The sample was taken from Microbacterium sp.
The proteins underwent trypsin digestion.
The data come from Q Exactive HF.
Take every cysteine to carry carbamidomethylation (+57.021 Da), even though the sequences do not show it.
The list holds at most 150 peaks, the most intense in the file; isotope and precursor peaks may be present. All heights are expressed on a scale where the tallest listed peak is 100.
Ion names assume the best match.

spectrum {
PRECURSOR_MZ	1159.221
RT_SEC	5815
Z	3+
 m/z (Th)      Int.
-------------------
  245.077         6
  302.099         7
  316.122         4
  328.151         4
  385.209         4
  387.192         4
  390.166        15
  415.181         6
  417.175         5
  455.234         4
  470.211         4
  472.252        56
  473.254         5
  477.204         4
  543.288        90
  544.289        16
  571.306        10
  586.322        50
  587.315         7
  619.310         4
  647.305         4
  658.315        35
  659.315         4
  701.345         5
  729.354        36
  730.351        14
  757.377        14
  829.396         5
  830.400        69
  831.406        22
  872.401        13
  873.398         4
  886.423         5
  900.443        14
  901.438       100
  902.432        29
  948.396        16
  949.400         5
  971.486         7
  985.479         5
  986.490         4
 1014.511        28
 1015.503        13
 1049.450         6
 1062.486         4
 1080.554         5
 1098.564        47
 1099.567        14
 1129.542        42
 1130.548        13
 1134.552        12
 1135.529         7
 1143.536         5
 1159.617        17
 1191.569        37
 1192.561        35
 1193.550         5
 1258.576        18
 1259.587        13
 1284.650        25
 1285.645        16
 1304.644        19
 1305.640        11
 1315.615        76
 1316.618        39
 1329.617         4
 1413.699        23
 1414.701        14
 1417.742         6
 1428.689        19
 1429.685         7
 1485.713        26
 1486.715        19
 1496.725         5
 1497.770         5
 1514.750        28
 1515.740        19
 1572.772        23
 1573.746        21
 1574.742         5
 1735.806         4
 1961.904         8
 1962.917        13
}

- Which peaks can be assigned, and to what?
  y4 = 472.25, y5 = 543.29, y6 = 658.32, y7 = 729.35, y8 = 830.40, y9 = 901.44, y10 = 1014.51, y11 = 1129.54, y12 = 1258.58, y13 = 1315.62, y14 = 1428.69, y15 = 1485.71, y16 = 1572.77, y17 = 1735.81, y19 = 1961.90, b5 = 571.31, b7 = 757.38, b8 = 872.40, b9 = 985.48, b10 = 1098.56, b11 = 1284.65, b12 = 1413.70, b13 = 1514.75, y4-NH3 = 455.23, b10-H2O = 1080.55, b13-H2O = 1496.73, internal-ED = 245.08, internal-DGE = 302.10, internal-ETP = 328.15, internal-PEY = 390.17, internal-IDGE = 415.18, internal-WET = 417.18, internal-PEYSGL = 647.31, y4+i = 473.25, y5+i = 544.29, y6+i = 659.32, y7+i = 730.35, y8+i = 831.41, b8+i = 873.40, b9+i = 986.49, b10+i = 1099.57, y11+i = 1130.55, y12+i = 1259.59, b11+i = 1285.65, y13+i = 1316.62, b12+i = 1414.70, y14+i = 1429.69, y15+i = 1486.72, y19+i = 1962.92

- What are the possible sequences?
  #1 VKDIDGEDLLWETPEYSGLGEDIATADAPAER	secure, 99%

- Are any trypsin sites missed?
  1 skipped, after K2.